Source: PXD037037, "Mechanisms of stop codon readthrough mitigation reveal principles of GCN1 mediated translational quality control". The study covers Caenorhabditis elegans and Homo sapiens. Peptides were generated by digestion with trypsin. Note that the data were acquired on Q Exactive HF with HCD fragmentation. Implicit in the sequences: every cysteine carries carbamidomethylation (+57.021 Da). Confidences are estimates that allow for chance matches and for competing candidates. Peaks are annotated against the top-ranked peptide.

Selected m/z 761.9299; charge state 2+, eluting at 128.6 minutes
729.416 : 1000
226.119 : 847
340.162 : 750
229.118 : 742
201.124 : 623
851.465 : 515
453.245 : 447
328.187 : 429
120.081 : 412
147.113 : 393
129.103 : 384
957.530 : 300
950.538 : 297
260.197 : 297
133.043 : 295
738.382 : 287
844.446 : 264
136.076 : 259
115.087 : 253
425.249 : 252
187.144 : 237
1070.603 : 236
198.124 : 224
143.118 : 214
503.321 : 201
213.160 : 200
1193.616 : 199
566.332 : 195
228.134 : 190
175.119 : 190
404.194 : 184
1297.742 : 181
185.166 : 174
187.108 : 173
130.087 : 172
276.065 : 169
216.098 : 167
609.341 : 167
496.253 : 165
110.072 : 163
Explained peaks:
147.113 y1 +K
260.197 y2 +L
503.321 y5 +SGV
729.416 y7 +PE
844.446 y8 +D
957.530 y9 +I
1070.603 y10 +L
1297.742 y12 +NL
226.119 b2 +PQ
340.162 b3 +N
453.245 b4 +L
566.332 b5 +L
129.103 y1-H2O
130.087 y1-NH3
198.124 a2
425.249 a4
185.166 internal VL-CO
201.124 internal ID-CO
213.160 internal VL
228.134 internal NL
229.118 internal ID
Ranked matches:
- PQNLLIDPESGVLK	99%
Modifications: none
Elemental formula: C68H115N17O22
Mass error: +3.3 ppm
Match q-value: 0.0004
From protein: Glycogen synthase kinase-3 (gsk-3, Q9U2Q9)
Organism: Caenorhabditis elegans
Order taken from the database: P1-Q2, P8-E9, S10-V12